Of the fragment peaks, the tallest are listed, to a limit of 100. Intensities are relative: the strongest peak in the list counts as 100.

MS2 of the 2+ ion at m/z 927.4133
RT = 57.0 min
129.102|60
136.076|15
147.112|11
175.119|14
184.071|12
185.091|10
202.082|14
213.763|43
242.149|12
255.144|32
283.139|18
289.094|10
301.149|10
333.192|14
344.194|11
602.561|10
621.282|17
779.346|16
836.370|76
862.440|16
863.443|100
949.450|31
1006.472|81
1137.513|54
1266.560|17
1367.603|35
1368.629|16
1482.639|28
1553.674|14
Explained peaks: y1 = 147.11, y2 = 333.19, y4 = 621.28, y6 = 779.35, y7 = 836.37, y8 = 949.45, y9 = 1006.47, y10 = 1137.51, y11 = 1266.56, y12 = 1367.60, y13 = 1482.64, y14 = 1553.67, b3 = 202.08, b4 = 301.15, y1-H2O = 129.10, b3-H2O = 184.07, b4-H2O = 283.14, int. C[+57.0215]Q = 289.09
Putative peptide: GGSVADTEMGLGGTC[+57.0215]QWK, confident
Mods: carbamidomethylation on C15 | Monoisotopic mass: 1852.8084 Da | Matched intensity: 65% | Backbone bonds with an ion: 13 of 17 | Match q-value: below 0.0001 | Residues whose order the peaks leave open: G1-S3, G13-T14, C15-Q16

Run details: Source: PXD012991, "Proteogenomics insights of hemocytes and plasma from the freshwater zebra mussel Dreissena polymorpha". organism=Dreissena polymorpha. Digest: trypsin. Data were collected on Q Exactive.